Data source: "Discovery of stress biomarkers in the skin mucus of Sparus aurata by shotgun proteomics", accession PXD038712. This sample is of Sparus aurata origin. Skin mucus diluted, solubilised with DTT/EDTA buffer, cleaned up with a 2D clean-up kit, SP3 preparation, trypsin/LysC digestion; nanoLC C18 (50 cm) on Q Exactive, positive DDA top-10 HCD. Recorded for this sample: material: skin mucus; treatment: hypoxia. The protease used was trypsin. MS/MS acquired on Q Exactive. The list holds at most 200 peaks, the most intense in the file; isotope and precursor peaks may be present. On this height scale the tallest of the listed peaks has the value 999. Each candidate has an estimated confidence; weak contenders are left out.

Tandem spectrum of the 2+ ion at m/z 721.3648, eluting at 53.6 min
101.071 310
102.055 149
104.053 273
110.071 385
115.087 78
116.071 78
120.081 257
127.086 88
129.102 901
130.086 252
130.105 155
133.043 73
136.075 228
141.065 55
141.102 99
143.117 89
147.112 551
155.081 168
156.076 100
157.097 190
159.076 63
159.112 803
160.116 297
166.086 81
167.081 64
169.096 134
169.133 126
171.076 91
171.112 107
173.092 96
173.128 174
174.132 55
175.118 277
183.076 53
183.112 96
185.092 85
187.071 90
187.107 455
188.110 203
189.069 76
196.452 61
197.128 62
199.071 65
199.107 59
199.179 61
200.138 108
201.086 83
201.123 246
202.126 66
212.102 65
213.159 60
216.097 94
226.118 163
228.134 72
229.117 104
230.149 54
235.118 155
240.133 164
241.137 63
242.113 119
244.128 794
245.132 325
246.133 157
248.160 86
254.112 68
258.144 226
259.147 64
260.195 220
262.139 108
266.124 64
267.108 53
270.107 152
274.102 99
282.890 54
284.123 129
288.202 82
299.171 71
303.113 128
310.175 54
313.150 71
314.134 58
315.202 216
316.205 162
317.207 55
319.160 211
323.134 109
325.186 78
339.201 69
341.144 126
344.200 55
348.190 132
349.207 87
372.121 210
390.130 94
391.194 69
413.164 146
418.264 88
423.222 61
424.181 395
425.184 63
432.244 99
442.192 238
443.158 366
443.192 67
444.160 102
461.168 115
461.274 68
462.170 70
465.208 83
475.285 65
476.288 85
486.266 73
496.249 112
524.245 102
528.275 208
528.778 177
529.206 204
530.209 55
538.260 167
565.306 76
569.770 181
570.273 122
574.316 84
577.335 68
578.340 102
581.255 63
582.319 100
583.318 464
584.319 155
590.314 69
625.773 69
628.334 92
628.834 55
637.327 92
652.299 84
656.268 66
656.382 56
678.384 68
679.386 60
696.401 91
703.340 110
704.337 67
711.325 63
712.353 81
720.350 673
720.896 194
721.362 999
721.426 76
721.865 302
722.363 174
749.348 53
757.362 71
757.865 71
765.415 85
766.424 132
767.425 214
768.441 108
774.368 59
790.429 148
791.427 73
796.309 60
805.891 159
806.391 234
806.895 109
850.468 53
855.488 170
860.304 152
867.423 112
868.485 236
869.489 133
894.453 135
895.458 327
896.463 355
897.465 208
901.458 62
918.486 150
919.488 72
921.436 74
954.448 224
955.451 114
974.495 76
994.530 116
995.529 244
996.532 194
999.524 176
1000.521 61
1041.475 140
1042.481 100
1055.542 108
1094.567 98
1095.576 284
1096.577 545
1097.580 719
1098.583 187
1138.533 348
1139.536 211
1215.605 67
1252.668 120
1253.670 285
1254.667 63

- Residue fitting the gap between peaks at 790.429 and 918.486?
  The residue matching the gap of 128.057 is glutamine (Q), residue mass 128.059.

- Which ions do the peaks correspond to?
  - y1+ +K, 147.112
- y2+ +D, 262.139
- y3+ +G, 319.160
- y4+ +L, 432.244
- y6+ +SA, 590.314
- y8+ +SL, 790.429
- y9+ +Q, 918.486
- y10+ +H, 1055.542
- y10++, 528.275
- y12++ +SL, 628.334
- b2+ +AD, 187.071
- b3+ +S, 274.102
- b5+ +LH, 524.245
- b6+ +Q, 652.299
- y1-H2O+, 129.102
- y1-NH3+, 130.086
- y2-H2O+, 244.128
- y9-NH3+, 901.458
- b9-H2O+, 921.436
- a2+, 159.076
- a5+, 496.249
- parent-H2O++, 712.353
- parent++, 721.362
- immonium Q, 101.071
- immonium H, 110.071
- y1-H2O+ iso1, 130.105
- y2-H2O+ iso1, 245.132
- y10++ iso1, 528.778
- y12++ iso1, 628.834
- parent++ iso1, 721.865
- parent++ iso2, 722.363
- y8+ iso1, 791.427
- y9+ iso1, 919.488

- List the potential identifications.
  1. ADSLHQSLSALGDK 99%

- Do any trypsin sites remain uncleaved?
  No, none.

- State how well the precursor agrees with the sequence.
  Taking 721.3677 as the calculated m/z, the error equals -4.0 ppm.

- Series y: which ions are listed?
  y1, y2, y3, y4, y6, y8, y9, y10 and y12.

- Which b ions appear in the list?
  b2, b3, b5 and b6.